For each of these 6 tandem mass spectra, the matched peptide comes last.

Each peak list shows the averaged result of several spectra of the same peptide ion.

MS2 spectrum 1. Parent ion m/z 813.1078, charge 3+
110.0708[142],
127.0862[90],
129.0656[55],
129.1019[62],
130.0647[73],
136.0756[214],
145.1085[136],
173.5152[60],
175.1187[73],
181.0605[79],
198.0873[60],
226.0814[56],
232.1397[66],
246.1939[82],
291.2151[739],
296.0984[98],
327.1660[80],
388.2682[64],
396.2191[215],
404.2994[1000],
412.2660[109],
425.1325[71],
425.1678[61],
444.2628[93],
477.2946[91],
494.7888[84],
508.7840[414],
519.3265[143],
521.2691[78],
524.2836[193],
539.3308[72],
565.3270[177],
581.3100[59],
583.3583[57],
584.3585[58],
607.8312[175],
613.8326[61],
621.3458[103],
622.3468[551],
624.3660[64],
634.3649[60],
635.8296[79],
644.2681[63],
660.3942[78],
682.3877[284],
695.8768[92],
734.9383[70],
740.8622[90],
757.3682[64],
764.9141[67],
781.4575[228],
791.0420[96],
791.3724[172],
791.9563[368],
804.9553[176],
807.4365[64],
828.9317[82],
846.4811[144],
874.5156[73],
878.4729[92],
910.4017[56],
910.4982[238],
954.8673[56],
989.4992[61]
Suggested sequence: [iTRAQ4plex]-K[iTRAQ4plex]NELNELNFHEVYDLK[iTRAQ4plex] [0.99]
Modified residues: an iTRAQ 4-plex tag on the N-terminus, an iTRAQ 4-plex tag on K1 and an iTRAQ 4-plex tag on K16
Elemental formula: C102[13C]9H173N26[15N]3O32
Matched intensity: 56%
Backbone bonds with an ion: 12 of 15
Fragment matches:
110.0708[142] imm(H),
127.0862[90] ?,
129.0656[55] ?,
129.1019[62] ?,
130.0647[73] ?,
136.0756[214] imm(Y),
145.1085[136] tag ion,
173.5152[60] ?,
175.1187[73] ?,
181.0605[79] ?,
198.0873[60] ?,
226.0814[56] ?,
232.1397[66] ?,
246.1939[82] ?,
291.2151[739] y(1),
296.0984[98] ?,
327.1660[80] ?,
388.2682[64] ?,
396.2191[215] ?,
404.2994[1000] y(2),
412.2660[109] ?,
425.1325[71] ?,
425.1678[61] ?,
444.2628[93] b(5) 2+,
477.2946[91] ?,
494.7888[84] ?,
508.7840[414] b(6) 2+,
519.3265[143] y(3),
521.2691[78] ?,
524.2836[193] y(7) 2+,
539.3308[72] ?,
565.3270[177] b(7) 2+,
581.3100[59] ?,
583.3583[57] ?,
584.3585[58] ?,
607.8312[175] ?,
613.8326[61] b(8)-NH3 2+,
621.3458[103] ?,
622.3468[551] b(8) 2+,
624.3660[64] ?,
634.3649[60] ?,
635.8296[79] ?,
644.2681[63] ?,
660.3942[78] b(3),
682.3877[284] y(4),
695.8768[92] b(9) 2+,
734.9383[70] ?,
740.8622[90] ?,
757.3682[64] ?,
764.9141[67] ?,
781.4575[228] y(5),
791.0420[96] ?,
791.3724[172] ?,
791.9563[368] ?,
804.9553[176] ?,
807.4365[64] prec-NH3 3+,
828.9317[82] b(11) 2+,
846.4811[144] ?,
874.5156[73] ?,
878.4729[92] b(12) 2+,
910.4017[56] ?,
910.4982[238] y(6),
954.8673[56] ?,
989.4992[61] ?

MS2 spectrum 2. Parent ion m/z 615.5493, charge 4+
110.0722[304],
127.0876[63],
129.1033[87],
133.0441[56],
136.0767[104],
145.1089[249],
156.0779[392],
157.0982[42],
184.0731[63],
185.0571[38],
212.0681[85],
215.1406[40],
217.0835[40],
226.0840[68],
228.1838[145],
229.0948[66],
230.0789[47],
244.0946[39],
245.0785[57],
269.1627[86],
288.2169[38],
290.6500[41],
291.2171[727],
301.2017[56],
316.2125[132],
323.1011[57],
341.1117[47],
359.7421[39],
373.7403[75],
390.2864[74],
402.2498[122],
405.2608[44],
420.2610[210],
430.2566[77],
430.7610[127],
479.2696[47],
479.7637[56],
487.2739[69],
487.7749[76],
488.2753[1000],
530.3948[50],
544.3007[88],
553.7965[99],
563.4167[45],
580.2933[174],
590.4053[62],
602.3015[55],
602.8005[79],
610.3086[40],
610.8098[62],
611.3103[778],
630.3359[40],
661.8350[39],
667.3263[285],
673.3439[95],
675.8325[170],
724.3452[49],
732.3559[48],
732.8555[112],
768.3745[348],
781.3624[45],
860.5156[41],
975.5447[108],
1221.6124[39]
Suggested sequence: [iTRAQ4plex]-LK[iTRAQ4plex]SENDMDENNITSC[Carbamidomethyl]EK[iTRAQ4plex] [0.99]
Modified residues: an iTRAQ 4-plex tag on the N-terminus, an iTRAQ 4-plex tag on K2, carbamidomethylation on C15 and an iTRAQ 4-plex tag on K17
Elemental formula: C91[13C]9H167N26[15N]3O38S2
Matched intensity: 68%
Backbone bonds with an ion: 13 of 16
Fragment matches:
110.0722[304] ?,
127.0876[63] ?,
129.1033[87] ?,
133.0441[56] imm(C(cam)),
136.0767[104] ?,
145.1089[249] tag ion,
156.0779[392] ?,
157.0982[42] ?,
184.0731[63] ?,
185.0571[38] ?,
212.0681[85] ?,
215.1406[40] int. IT,
217.0835[40] int. SE,
226.0840[68] int. EN-H2O,
228.1838[145] ?,
229.0948[66] int. NN,
230.0789[47] int. ND,
244.0946[39] int. EN,
245.0785[57] int. DE,
269.1627[86] ?,
288.2169[38] ?,
290.6500[41] y(3) 2+,
291.2171[727] y(1),
301.2017[56] ?,
316.2125[132] ?,
323.1011[57] ?,
341.1117[47] ?,
359.7421[39] ?,
373.7403[75] b(4) 2+,
390.2864[74] ?,
402.2498[122] y(2)-H2O,
405.2608[44] ?,
420.2610[210] y(2),
430.2566[77] ?,
430.7610[127] b(5) 2+,
479.2696[47] b(6)-H2O 2+,
479.7637[56] b(6)-NH3 2+,
487.2739[69] ?,
487.7749[76] ?,
488.2753[1000] b(6) 2+,
530.3948[50] b(2),
544.3007[88] ?,
553.7965[99] b(7) 2+,
563.4167[45] ?,
580.2933[174] y(3),
590.4053[62] ?,
602.3015[55] b(8)-H2O 2+,
602.8005[79] b(8)-NH3 2+,
610.3086[40] ?,
610.8098[62] ?,
611.3103[778] b(8) 2+,
630.3359[40] ?,
661.8350[39] ?,
667.3263[285] y(4),
673.3439[95] ?,
675.8325[170] b(9) 2+,
724.3452[49] b(10)-NH3 2+,
732.3559[48] ?,
732.8555[112] b(10) 2+,
768.3745[348] y(5),
781.3624[45] b(11)-NH3 2+,
860.5156[41] b(5),
975.5447[108] b(6),
1221.6124[39] b(8)

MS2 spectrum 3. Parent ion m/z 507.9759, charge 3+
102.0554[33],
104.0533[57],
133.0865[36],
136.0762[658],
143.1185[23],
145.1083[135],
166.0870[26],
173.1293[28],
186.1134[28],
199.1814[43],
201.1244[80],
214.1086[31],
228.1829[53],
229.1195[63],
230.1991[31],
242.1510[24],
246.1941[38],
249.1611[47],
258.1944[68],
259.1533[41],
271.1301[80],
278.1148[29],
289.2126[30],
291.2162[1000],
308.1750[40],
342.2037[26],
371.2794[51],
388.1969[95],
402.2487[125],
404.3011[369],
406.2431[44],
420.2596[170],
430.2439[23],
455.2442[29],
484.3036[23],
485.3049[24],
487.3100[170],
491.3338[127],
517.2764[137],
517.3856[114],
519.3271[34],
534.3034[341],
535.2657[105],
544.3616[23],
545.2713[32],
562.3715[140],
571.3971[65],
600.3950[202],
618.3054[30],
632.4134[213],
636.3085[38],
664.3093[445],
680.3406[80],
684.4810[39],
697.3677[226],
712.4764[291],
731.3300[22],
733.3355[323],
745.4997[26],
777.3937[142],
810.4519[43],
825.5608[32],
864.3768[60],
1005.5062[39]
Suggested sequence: [iTRAQ4plex]-LIDLLLYNEK[iTRAQ4plex] [0.99]
Modified residues: an iTRAQ 4-plex tag on the N-terminus and an iTRAQ 4-plex tag on K10
Elemental formula: C66[13C]6H120N14[15N]2O19
Matched intensity: 51%
Backbone bonds with an ion: 7 of 9
Fragment matches:
102.0554[33] imm(E),
104.0533[57] ?,
133.0865[36] ?,
136.0762[658] imm(Y),
143.1185[23] ?,
145.1083[135] tag ion,
166.0870[26] ?,
173.1293[28] ?,
186.1134[28] ?,
199.1814[43] ?,
201.1244[80] int. ID-CO,
214.1086[31] ?,
228.1829[53] ?,
229.1195[63] int. ID,
230.1991[31] a(1),
242.1510[24] ?,
246.1941[38] ?,
249.1611[47] ?,
258.1944[68] b(1),
259.1533[41] ?,
271.1301[80] ?,
278.1148[29] int. YN,
289.2126[30] ?,
291.2162[1000] y(1),
308.1750[40] ?,
342.2037[26] int. IDL,
371.2794[51] b(2),
388.1969[95] ?,
402.2487[125] y(2)-H2O,
404.3011[369] ?,
406.2431[44] ?,
420.2596[170] y(2),
430.2439[23] ?,
455.2442[29] ?,
484.3036[23] ?,
485.3049[24] ?,
487.3100[170] ?,
491.3338[127] ?,
517.2764[137] y(3)-NH3,
517.3856[114] ?,
519.3271[34] ?,
534.3034[341] y(3),
535.2657[105] ?,
544.3616[23] ?,
545.2713[32] ?,
562.3715[140] ?,
571.3971[65] ?,
600.3950[202] ?,
618.3054[30] ?,
632.4134[213] ?,
636.3085[38] ?,
664.3093[445] ?,
680.3406[80] y(4)-NH3,
684.4810[39] a(5),
697.3677[226] y(4),
712.4764[291] b(5),
731.3300[22] ?,
733.3355[323] ?,
745.4997[26] ?,
777.3937[142] ?,
810.4519[43] y(5),
825.5608[32] b(6),
864.3768[60] ?,
1005.5062[39] ?

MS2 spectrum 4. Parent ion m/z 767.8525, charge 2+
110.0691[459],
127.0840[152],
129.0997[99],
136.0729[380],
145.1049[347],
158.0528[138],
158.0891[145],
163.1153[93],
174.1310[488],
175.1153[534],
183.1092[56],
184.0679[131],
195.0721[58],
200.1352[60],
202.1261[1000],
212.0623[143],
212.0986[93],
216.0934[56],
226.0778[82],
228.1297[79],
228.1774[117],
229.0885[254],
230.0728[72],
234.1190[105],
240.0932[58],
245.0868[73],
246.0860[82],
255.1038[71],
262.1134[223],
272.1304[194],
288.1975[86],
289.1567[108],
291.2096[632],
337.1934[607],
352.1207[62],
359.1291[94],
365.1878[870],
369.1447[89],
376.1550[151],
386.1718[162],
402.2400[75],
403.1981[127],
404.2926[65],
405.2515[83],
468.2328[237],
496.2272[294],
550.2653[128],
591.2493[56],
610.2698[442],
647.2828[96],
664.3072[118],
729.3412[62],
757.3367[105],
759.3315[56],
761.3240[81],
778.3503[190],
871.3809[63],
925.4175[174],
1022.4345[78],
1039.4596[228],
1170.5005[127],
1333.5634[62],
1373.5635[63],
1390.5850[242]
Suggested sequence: [iTRAQ4plex]-GYMNFNNFNNR [0.99]
Modified residues: an iTRAQ 4-plex tag on the N-terminus
Elemental formula: C64[13C]3H95N20[15N]O19S
Matched intensity: 70%
Backbone bonds with an ion: 10 of 10
Fragment matches:
110.0691[459] ?,
127.0840[152] ?,
129.0997[99] ?,
136.0729[380] imm(Y),
145.1049[347] tag ion,
158.0528[138] ?,
158.0891[145] y(1)-NH3,
163.1153[93] ?,
174.1310[488] a(1),
175.1153[534] y(1),
183.1092[56] ?,
184.0679[131] ?,
195.0721[58] ?,
200.1352[60] ?,
202.1261[1000] b(1),
212.0623[143] ?,
212.0986[93] ?,
216.0934[56] ?,
226.0778[82] ?,
228.1297[79] ?,
228.1774[117] ?,
229.0885[254] int. NN,
230.0728[72] ?,
234.1190[105] int. NF-CO,
240.0932[58] ?,
245.0868[73] ?,
246.0860[82] int. MN,
255.1038[71] ?,
262.1134[223] int. NF,
272.1304[194] y(2)-NH3,
288.1975[86] ?,
289.1567[108] y(2),
291.2096[632] ?,
337.1934[607] a(2),
352.1207[62] ?,
359.1291[94] ?,
365.1878[870] b(2),
369.1447[89] ?,
376.1550[151] int. NFN,
386.1718[162] y(3)-NH3,
402.2400[75] ?,
403.1981[127] y(3),
404.2926[65] ?,
405.2515[83] ?,
468.2328[237] a(3),
496.2272[294] b(3),
550.2653[128] y(4),
591.2493[56] ?,
610.2698[442] b(4),
647.2828[96] y(5)-NH3,
664.3072[118] y(5),
729.3412[62] a(5),
757.3367[105] b(5),
759.3315[56] prec-NH3 2+,
761.3240[81] y(6)-NH3,
778.3503[190] y(6),
871.3809[63] b(6),
925.4175[174] y(7),
1022.4345[78] y(8)-NH3,
1039.4596[228] y(8),
1170.5005[127] y(9),
1333.5634[62] y(10),
1373.5635[63] ?,
1390.5850[242] ?

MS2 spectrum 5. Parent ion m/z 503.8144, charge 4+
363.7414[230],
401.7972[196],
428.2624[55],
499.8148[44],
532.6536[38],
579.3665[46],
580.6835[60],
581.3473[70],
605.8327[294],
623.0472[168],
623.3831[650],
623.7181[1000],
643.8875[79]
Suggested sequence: [iTRAQ4plex]-K[iTRAQ4plex]IK[iTRAQ4plex]PEEEYK[iTRAQ4plex]K[iTRAQ4plex] [0.90]
Modified residues: an iTRAQ 4-plex tag on the N-terminus, an iTRAQ 4-plex tag on K1, an iTRAQ 4-plex tag on K3, an iTRAQ 4-plex tag on K9 and an iTRAQ 4-plex tag on K10
Elemental formula: C79[13C]15H158N19[15N]5O23
Matched intensity: 32%
Backbone bonds with an ion: 4 of 9
Fragment matches:
363.7414[230] y(3) 2+,
401.7972[196] b(3) 2+,
428.2624[55] y(4) 2+,
499.8148[44] ?,
532.6536[38] y(9) 3+,
579.3665[46] b(6) 2+,
580.6835[60] ?,
581.3473[70] ?,
605.8327[294] y(7) 2+,
623.0472[168] ?,
623.3831[650] ?,
623.7181[1000] ?,
643.8875[79] b(7) 2+

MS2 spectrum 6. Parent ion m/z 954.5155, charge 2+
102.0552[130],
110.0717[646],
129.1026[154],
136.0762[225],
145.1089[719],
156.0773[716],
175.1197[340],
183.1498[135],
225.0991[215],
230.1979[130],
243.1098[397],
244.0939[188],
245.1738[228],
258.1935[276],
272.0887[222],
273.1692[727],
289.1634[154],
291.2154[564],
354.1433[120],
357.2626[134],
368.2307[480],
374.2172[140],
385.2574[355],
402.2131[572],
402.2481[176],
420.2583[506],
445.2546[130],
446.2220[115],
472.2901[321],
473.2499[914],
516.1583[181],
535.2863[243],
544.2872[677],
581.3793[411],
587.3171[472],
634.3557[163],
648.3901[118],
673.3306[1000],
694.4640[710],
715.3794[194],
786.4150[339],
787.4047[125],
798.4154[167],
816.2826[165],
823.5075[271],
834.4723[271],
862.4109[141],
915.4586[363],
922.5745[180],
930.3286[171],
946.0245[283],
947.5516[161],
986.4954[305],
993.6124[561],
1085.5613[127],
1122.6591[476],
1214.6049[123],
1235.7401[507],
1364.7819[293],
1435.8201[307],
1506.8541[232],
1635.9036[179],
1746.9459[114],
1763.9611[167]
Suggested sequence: [iTRAQ4plex]-LVDDQM[Oxidation]VLSLVDEK[iTRAQ4plex] [0.99]
Modified residues: an iTRAQ 4-plex tag on the N-terminus, oxidation on M6 and an iTRAQ 4-plex tag on K14
Elemental formula: C77[13C]6H142N18[15N]2O28S
Matched intensity: 23%
Backbone bonds with an ion: 12 of 13
Source protein: Adenylate kinase 1 (AK1, Q8IJV6)
Protein's organism: Plasmodium falciparum
Fragment matches:
102.0552[130] imm(E),
110.0717[646] ?,
129.1026[154] ?,
136.0762[225] ?,
145.1089[719] tag ion,
156.0773[716] ?,
175.1197[340] ?,
183.1498[135] ?,
225.0991[215] ?,
230.1979[130] a(1),
243.1098[397] ?,
244.0939[188] ?,
245.1738[228] ?,
258.1935[276] b(1),
272.0887[222] ?,
273.1692[727] ?,
289.1634[154] ?,
291.2154[564] y(1),
354.1433[120] ?,
357.2626[134] b(2),
368.2307[480] ?,
374.2172[140] ?,
385.2574[355] ?,
402.2131[572] ?,
402.2481[176] y(2)-H2O,
420.2583[506] y(2),
445.2546[130] ?,
446.2220[115] ?,
472.2901[321] b(3),
473.2499[914] ?,
516.1583[181] ?,
535.2863[243] y(3),
544.2872[677] ?,
581.3793[411] ?,
587.3171[472] b(4),
634.3557[163] y(4),
648.3901[118] ?,
673.3306[1000] ?,
694.4640[710] ?,
715.3794[194] b(5),
786.4150[339] ?,
787.4047[125] ?,
798.4154[167] b(6)-CH4SO,
816.2826[165] ?,
823.5075[271] ?,
834.4723[271] y(6),
862.4109[141] b(6),
915.4586[363] ?,
922.5745[180] ?,
930.3286[171] ?,
946.0245[283] ?,
947.5516[161] y(7),
986.4954[305] ?,
993.6124[561] ?,
1085.5613[127] ?,
1122.6591[476] ?,
1214.6049[123] ?,
1235.7401[507] ?,
1364.7819[293] ?,
1435.8201[307] ?,
1506.8541[232] ?,
1635.9036[179] ?,
1746.9459[114] ?,
1763.9611[167] ?

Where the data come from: Material from Plasmodium falciparum was analysed. Fragmentation by HCD.